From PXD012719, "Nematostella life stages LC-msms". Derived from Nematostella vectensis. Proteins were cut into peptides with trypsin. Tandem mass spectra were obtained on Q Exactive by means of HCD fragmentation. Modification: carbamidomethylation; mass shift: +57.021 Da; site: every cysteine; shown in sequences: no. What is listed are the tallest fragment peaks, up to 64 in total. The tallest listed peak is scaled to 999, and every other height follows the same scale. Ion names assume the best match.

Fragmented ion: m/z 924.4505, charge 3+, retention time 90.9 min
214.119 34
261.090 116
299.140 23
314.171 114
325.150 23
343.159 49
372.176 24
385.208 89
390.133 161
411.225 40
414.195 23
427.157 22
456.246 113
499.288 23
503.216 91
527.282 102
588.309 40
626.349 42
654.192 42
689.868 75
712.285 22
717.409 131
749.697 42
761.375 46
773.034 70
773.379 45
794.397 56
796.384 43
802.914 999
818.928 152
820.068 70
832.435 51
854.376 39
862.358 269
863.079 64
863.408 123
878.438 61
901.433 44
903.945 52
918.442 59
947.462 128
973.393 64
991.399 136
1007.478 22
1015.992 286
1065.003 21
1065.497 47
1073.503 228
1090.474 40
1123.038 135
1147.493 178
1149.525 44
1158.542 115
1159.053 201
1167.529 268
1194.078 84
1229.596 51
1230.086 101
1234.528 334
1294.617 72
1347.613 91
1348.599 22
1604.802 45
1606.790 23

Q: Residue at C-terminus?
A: Arginine, i.e. R.

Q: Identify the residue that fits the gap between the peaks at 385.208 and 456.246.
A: Subtraction gives 71.038, which matches the residue mass of alanine (A) (71.037).

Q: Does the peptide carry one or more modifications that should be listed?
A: None to report.

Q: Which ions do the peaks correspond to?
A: 717.41 (y6), 832.44 (y7 +D), 947.46 (y8 +D), 689.87 (y11++ +KFR), 802.91 (y13++ +PE), 903.95 (y15++ +SD), 1015.99 (y17++ +HS), 1073.50 (y18++ +D), 1123.04 (y19++ +V), 1194.08 (y21++ +AA), 1229.60 (y22++ +A), 820.07 (y22+++), 863.08 (y23+++ +E), 314.17 (b3 +ALE), 385.21 (b4 +A), 456.25 (b5 +A), 527.28 (b6 +A), 626.35 (b7 +V), 878.44 (b9 +DH), 1167.53 (b12 +SSD), 794.40 (y13-NH3++), 1007.48 (y17-NH3++), 1149.53 (b12-H2O), 499.29 (a6), 918.44 (p-H2O+++), 214.12 (internal AAA), 343.16 (internal EAAA), 427.16 (internal DHSS), 863.41 (y23+++ M+1)

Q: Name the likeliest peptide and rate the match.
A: ALEAAAVDHSSDPEKFRDDLMNIAR, confident, 99%